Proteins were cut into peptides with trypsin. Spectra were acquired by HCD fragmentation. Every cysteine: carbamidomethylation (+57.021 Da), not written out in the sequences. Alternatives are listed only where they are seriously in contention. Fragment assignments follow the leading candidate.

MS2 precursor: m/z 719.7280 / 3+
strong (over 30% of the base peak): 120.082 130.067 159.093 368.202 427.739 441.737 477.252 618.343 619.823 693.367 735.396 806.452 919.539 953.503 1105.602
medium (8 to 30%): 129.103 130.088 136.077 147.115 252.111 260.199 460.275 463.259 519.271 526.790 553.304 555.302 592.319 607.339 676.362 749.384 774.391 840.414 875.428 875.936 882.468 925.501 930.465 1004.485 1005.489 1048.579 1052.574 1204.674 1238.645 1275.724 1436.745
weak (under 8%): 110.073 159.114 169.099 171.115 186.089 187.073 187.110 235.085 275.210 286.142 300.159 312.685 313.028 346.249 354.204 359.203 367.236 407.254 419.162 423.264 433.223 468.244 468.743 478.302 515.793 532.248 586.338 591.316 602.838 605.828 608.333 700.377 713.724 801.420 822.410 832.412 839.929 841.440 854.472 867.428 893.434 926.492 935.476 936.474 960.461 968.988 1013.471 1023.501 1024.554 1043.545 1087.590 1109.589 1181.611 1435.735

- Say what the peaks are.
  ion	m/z
y1 +K	147.115
y2 +K	275.210
y3 +A	346.249
y5 +DM	592.319
y6 +T	693.367
y7 +I	806.452
y8 +I	919.539
y8^2+	460.275
y9 +E	1048.579
y10 +G	1105.602
y10^2+	553.304
y11 +V	1204.674
y11^2+	602.838
y12 +A	1275.724
b3 +RHL	407.254
b5 +AE	607.339
b6 +Q	735.396
b6^2+	368.202
b7 +F	882.468
b7^2+	441.737
b8 +A	953.503
b8^2+	477.252
b9 +V	1052.574
b9^2+	526.790
b10 +G	1109.589
b10^2+	555.302
b11 +E	1238.645
b11^2+	619.823
b12^2+ +I	676.362
y1-H2O	129.103
y1-NH3	130.088
y9-H2O^2+	515.793
y10-H2O	1087.590
b7-NH3^2+	433.223
b8-NH3	936.474
b8-NH3^2+	468.743
a7	854.472
precursor-H2O^3+	713.724
int(AV)	171.115
int(GE)	187.073
int(VGE)	286.142
int(GEI)	300.159
int(TDMA)	419.162
imm. H	110.073
imm. F	120.082

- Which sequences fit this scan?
    RHLAEQFAVGEIITDMAKK [99%]

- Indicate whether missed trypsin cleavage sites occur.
  2, namely after R1 and K18.